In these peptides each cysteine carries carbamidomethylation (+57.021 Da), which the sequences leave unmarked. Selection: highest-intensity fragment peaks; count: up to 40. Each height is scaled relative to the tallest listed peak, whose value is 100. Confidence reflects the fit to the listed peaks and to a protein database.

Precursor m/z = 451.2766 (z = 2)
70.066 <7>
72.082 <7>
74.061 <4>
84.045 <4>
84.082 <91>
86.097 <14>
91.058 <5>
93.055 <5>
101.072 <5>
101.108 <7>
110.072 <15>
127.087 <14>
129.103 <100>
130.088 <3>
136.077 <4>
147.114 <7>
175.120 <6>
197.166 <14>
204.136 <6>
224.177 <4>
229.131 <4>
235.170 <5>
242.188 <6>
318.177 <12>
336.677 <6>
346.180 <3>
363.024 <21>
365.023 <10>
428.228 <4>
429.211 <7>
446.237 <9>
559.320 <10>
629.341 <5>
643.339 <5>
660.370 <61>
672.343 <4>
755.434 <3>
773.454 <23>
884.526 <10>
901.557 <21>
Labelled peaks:
- y1+, 147.114
- y2+, 204.136
- y3+, 318.177
- y4+, 446.237
- y5+, 559.320
- y6+, 660.370
- y7+, 773.454
- b2+, 242.188
- b7+, 755.434
- y1-H2O+, 129.103
- y1-NH3+, 130.088
- y4-H2O+, 428.228
- y4-NH3+, 429.211
- y6-NH3+, 643.339
- b2-H2O+, 224.177
- a1+, 101.108
- Imm-T, 74.061
- Imm-Q-NH3, 84.045
- Imm-K-NH3, 84.082
- Imm-L/I, 86.097
- Imm-Q, 101.072
Proposed peptide: KITLQNGK
Reliability: very high, 99%
Modified residues: none
Chemical formula: C39H72N12O12
Precursor error: -0.7 ppm
Explained intensity: 70%
Observed mass: 900.539 Da

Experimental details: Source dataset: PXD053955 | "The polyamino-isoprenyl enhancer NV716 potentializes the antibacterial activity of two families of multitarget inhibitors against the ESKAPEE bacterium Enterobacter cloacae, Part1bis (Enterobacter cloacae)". Biological source: Enterobacter cloacae. The sample: strain: ATCC 23355; material: cell lysate; extract: streptavidin enrichment of click-labelled proteins. Cleavage enzyme: trypsin. The data come from Q Exactive Plus. Fragments with a clear isotope pattern were recalculated as singly charged ions.